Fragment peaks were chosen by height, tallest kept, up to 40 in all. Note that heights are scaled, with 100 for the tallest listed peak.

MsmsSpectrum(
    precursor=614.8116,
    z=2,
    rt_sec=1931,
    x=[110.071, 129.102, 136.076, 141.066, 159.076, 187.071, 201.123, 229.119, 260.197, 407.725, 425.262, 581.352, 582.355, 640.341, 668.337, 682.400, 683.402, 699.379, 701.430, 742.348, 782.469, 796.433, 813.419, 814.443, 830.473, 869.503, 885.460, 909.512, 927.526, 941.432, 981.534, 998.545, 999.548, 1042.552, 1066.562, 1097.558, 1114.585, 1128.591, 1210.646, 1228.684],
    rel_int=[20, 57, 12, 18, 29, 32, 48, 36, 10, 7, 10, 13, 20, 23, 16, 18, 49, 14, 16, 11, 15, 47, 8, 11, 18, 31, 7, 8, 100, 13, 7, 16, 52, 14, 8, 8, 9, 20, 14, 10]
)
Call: GEDPEERGVKL, 0.99
PTMs: none
Matched intensity: 28%
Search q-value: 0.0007
Interpreted peaks:
- y2+, 260.197
- y6+, 701.430
- y7+, 830.473
- y8+, 927.526
- y9+, 1042.552
- b2+, 187.071
- y8-H2O+, 909.512
- a2+, 159.076
- int PEERGV, 668.337

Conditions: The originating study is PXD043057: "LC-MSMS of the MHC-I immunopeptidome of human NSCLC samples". Source species: Homo sapiens. Sample details: material: lung tumor tissue; clinical group: non-small cell lung carcinoma; extract: MHC class I immunoprecipitation (W6/32), eluted peptides. No digest: the peptides were measured without adding a protease. Recorded on orbitrap.